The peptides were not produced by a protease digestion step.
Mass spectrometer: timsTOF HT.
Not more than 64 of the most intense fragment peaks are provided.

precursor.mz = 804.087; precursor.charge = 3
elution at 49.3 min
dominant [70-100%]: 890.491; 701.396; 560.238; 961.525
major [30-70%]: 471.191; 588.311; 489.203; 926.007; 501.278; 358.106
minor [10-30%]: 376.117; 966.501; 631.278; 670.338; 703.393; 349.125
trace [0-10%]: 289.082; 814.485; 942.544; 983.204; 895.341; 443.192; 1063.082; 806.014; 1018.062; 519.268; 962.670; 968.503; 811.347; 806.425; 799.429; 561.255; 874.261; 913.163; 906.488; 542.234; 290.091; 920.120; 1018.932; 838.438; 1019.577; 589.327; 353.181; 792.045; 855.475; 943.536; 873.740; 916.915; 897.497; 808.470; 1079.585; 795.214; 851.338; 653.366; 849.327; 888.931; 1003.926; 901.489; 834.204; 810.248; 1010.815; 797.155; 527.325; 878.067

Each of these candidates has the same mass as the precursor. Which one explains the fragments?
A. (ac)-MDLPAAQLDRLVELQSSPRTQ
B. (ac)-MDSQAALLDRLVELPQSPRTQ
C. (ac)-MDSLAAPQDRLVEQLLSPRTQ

Answer C: (ac)-MDSLAAPQDRLVEQLLSPRTQ. Matched fragment ions of the b and y series: 3 for A, 6 for B and 15 for C.

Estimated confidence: 99%
Ion assignments:
m/z 289.082: b2+
m/z 358.106: b3-H2O+
m/z 376.117: b3+
m/z 471.191: b4-H2O+
m/z 489.203: b4+
m/z 501.278: y4+
m/z 542.234: b5-H2O+
m/z 560.238: b5+
m/z 588.311: y5+
m/z 631.278: b6+
m/z 670.338: b12++
m/z 701.396: y6+
m/z 814.485: y7+
m/z 890.491: y15++
m/z 926.007: y16++
m/z 942.544: y8+
m/z 961.525: y17++
m/z 1018.062: y18++